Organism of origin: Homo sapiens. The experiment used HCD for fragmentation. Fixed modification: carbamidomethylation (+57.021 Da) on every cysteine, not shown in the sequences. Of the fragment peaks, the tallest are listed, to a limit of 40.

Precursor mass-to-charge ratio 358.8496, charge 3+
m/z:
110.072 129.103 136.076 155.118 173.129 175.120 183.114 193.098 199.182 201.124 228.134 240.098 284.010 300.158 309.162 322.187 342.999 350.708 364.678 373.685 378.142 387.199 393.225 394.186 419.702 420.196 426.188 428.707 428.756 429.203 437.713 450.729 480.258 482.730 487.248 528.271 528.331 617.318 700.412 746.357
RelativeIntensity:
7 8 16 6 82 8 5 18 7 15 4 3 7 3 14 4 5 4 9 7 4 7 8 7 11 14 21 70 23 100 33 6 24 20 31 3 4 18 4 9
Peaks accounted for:
mz,ion
175.120,y1
322.187,y2
393.225,y3
480.258,y4
617.318,y5
309.162,y5++
746.357,y6
373.685,y6++
437.713,y7++
487.248,y8++
201.124,b2
300.158,y5-H2O++
364.678,y6-H2O++
428.707,y7-H2O++
429.203,y7-NH3++
183.114,b2-H2O
173.129,a2
228.134,VQ internal
110.072,immonium H
Call: TVQEHSAFR [near certain, 99%]
Molecular formula: C46H71N15O15
Share of listed intensity explained: 69%
Observed mass: 1073.527 Da